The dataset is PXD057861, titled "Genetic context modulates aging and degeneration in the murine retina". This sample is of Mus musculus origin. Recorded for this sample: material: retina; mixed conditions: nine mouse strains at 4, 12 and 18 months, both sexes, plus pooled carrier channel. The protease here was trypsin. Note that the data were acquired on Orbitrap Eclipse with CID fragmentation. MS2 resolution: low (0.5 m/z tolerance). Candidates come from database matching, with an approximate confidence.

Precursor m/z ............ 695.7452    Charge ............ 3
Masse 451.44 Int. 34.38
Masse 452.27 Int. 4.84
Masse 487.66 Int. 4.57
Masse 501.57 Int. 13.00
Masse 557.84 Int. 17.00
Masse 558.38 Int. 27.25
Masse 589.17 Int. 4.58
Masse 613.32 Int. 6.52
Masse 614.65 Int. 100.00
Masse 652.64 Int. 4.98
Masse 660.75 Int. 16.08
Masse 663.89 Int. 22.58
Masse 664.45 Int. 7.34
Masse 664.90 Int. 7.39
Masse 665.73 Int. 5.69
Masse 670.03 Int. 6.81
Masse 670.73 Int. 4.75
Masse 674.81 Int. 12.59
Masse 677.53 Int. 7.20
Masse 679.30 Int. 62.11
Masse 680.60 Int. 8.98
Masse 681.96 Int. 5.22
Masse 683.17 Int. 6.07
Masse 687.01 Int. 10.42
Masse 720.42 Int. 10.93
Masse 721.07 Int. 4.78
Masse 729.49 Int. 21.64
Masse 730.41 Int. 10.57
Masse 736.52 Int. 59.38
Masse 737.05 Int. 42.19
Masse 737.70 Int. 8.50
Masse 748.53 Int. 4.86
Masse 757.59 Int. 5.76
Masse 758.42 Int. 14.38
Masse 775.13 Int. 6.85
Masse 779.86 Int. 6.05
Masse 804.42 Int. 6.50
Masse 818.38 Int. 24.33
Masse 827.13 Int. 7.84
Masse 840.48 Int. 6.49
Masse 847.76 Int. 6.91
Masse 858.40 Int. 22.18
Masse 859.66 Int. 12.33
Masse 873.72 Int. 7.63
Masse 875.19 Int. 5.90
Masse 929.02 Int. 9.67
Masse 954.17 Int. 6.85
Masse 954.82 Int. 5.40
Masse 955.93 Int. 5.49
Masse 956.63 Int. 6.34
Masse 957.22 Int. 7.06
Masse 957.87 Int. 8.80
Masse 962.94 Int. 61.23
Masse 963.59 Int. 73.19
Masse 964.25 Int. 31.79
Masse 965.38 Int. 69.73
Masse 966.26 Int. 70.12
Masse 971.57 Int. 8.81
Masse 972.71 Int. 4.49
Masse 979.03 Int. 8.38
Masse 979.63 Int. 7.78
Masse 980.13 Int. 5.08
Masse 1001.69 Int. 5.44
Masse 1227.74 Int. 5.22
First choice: [+304.2071]-LREAVQLLEDYK[+304.2071] [secure]
Calculated monoisotopic mass: 2084.2127 Da | Mass error: +0.5 ppm | Share of listed intensity explained: 38% | Protein's organism: Mus musculus | Observed mass: 2084.214 Da | Order taken from the database: L1-V5
Peak annotations:
Masse 451.44 Int. 34.38 [y1]
Masse 452.27 Int. 4.84 [y1 isotope]
Masse 487.66 Int. 4.57 [none]
Masse 501.57 Int. 13.00 [b6 2+]
Masse 557.84 Int. 17.00 [b7 2+]
Masse 558.38 Int. 27.25 [none]
Masse 589.17 Int. 4.58 [none]
Masse 613.32 Int. 6.52 [none]
Masse 614.65 Int. 100.00 [b8 2+ or y2]
Masse 652.64 Int. 4.98 [none]
Masse 660.75 Int. 16.08 [none]
Masse 663.89 Int. 22.58 [none]
Masse 664.45 Int. 7.34 [none]
Masse 664.90 Int. 7.39 [none]
Masse 665.73 Int. 5.69 [none]
Masse 670.03 Int. 6.81 [none]
Masse 670.73 Int. 4.75 [none]
Masse 674.81 Int. 12.59 [none]
Masse 677.53 Int. 7.20 [none]
Masse 679.30 Int. 62.11 [b9 2+]
Masse 680.60 Int. 8.98 [none]
Masse 681.96 Int. 5.22 [none]
Masse 683.17 Int. 6.07 [none]
Masse 687.01 Int. 10.42 [none]
Masse 720.42 Int. 10.93 [none]
Masse 721.07 Int. 4.78 [none]
Masse 729.49 Int. 21.64 [y3]
Masse 730.41 Int. 10.57 [y3 isotope]
Masse 736.52 Int. 59.38 [b10 2+]
Masse 737.05 Int. 42.19 [none]
Masse 737.70 Int. 8.50 [none]
Masse 748.53 Int. 4.86 [none]
Masse 757.59 Int. 5.76 [b4-NH3]
Masse 758.42 Int. 14.38 [none]
Masse 775.13 Int. 6.85 [none]
Masse 779.86 Int. 6.05 [none]
Masse 804.42 Int. 6.50 [none]
Masse 818.38 Int. 24.33 [b11 2+]
Masse 827.13 Int. 7.84 [none]
Masse 840.48 Int. 6.49 [y4-H2O]
Masse 847.76 Int. 6.91 [none]
Masse 858.40 Int. 22.18 [y4]
Masse 859.66 Int. 12.33 [none]
Masse 873.72 Int. 7.63 [b5]
Masse 875.19 Int. 5.90 [none]
Masse 929.02 Int. 9.67 [none]
Masse 954.17 Int. 6.85 [none]
Masse 954.82 Int. 5.40 [none]
Masse 955.93 Int. 5.49 [none]
Masse 956.63 Int. 6.34 [none]
Masse 957.22 Int. 7.06 [none]
Masse 957.87 Int. 8.80 [none]
Masse 962.94 Int. 61.23 [none]
Masse 963.59 Int. 73.19 [none]
Masse 964.25 Int. 31.79 [none]
Masse 965.38 Int. 69.73 [none]
Masse 966.26 Int. 70.12 [none]
Masse 971.57 Int. 8.81 [y5]
Masse 972.71 Int. 4.49 [y5 isotope]
Masse 979.03 Int. 8.38 [none]
Masse 979.63 Int. 7.78 [none]
Masse 980.13 Int. 5.08 [none]
Masse 1001.69 Int. 5.44 [b6]
Masse 1227.74 Int. 5.22 [b8]